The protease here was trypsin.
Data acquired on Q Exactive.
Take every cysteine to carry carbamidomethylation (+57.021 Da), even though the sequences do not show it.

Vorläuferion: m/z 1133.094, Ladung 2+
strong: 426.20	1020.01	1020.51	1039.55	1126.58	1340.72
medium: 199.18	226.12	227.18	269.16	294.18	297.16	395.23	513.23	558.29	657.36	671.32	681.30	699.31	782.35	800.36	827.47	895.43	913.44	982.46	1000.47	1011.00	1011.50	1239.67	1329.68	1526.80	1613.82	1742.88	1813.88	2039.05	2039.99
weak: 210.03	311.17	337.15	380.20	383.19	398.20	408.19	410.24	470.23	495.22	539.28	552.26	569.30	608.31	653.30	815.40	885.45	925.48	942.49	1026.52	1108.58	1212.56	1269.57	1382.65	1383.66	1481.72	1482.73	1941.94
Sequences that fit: {"IIPGAAESWTISPDGIVYTFK": "99%"}
Modifications: none; Molecular formula: C107H161N23O31; Explained intensity: 72%; Bond coverage: 14 of 20; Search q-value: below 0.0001; Observed mass: 2264.173 Da
Interpreted peaks:
mz,ion
294.18,y2
395.23,y3
558.29,y4
657.36,y5
827.47,y7
942.49,y8
1039.55,y9
1126.58,y10
1239.67,y11
1340.72,y12
1526.80,y13
1613.82,y14
1742.88,y15
1020.01,y19²⁺
227.18,b2
925.48,b9
1026.52,b10
1108.58,y10-H2O
1011.00,y19-H2O²⁺
1011.50,y19-NH3²⁺
199.18,a2
226.12,internal PGA
297.16,internal PGAA
383.19,internal PDGI
426.20,internal PGAAE
513.23,internal PGAAES
1020.51,y19²⁺ 13C